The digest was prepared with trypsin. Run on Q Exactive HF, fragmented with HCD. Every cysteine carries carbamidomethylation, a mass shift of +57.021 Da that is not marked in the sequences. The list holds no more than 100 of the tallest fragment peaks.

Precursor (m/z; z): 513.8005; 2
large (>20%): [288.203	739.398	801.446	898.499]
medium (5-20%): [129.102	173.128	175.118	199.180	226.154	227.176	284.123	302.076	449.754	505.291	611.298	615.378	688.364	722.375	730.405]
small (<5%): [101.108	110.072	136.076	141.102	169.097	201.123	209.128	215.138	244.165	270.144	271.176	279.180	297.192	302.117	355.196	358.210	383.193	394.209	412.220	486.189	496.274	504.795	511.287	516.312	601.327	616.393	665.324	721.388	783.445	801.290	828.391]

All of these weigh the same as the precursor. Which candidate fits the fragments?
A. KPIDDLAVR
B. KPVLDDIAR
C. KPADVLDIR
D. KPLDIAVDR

C
b and y ion matches: 6 for A, 5 for B, 13 for C and 6 for D.

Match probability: 0.99
Explained peaks: 101.11 [a1], 141.10 [PA-CO internal], 169.10 [PA internal], 175.12 [y1], 209.13 [b2-NH3], 226.15 [b2], 271.18 [y2-NH3], 279.18 [b3-H2O], 284.12 [PAD internal], 288.20 [y2], 297.19 [b3], 383.19 [PADV internal], 394.21 [b4-H2O], 412.22 [b4], 449.75 [y8^2], 496.27 [PADVL internal], 504.80 [parent-H2O^2], 505.29 [parent-NH3^2], 511.29 [b5], 516.31 [y4], 615.38 [y5], 721.39 [b7-H2O], 722.38 [b7-NH3], 730.41 [y6], 739.40 [b7], 801.45 [y7], 898.50 [y8]